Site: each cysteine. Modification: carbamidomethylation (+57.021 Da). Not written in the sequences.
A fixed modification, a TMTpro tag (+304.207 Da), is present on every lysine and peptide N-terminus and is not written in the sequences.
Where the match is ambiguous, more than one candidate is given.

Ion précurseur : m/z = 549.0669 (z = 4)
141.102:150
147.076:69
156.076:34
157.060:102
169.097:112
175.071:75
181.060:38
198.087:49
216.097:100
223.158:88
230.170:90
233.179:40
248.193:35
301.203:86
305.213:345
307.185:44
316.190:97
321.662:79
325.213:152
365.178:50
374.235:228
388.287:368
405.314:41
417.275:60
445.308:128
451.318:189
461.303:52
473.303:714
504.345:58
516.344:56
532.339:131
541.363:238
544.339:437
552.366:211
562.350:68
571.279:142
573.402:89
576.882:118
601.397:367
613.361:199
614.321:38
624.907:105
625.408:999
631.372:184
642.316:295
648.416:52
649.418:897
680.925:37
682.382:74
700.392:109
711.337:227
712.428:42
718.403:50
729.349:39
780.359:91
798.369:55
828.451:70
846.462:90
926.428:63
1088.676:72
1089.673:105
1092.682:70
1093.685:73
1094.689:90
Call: S(+79.97)VASSQPAKPTK, 99%
Mods: phosphorylation on S1
Calculated mass: 2192.2388 Da
Mass error: -0.1 ppm
Taxon: Homo sapiens
Peak assignments:
PA-CO internal	141.102
SS-CO internal	147.076
SS-H2O internal	157.060
PA internal	169.097
SS internal	175.071
SQ-H2O internal	198.087
SQ internal	216.097
whole tag	305.213
y3²⁺	325.213
y6³⁺	417.275
y1	451.318
b2-H3PO4	473.303
AK internal	504.345
y4²⁺	541.363
b3-H3PO4	544.339
y2	552.366
b2	571.279
y5²⁺	576.882
PAK internal	601.397
a3	614.321
y6²⁺	625.408
b4-H3PO4	631.372
b3	642.316
y3	649.418
y7-NH3²⁺	680.925
b4-H2O	711.337
b5-H3PO4	718.403
b4	729.349
b5-H2O	798.369
b6-H3PO4	846.462
b6-H2O	926.428

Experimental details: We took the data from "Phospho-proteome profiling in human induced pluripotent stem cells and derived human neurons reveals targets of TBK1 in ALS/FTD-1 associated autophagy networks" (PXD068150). Biological source: Homo sapiens. Conditions of this sample: method: TMTpro 18-plex, Orbitrap HCD MS2. Cleavage enzyme: trypsin. Tandem mass spectra were obtained by HCD.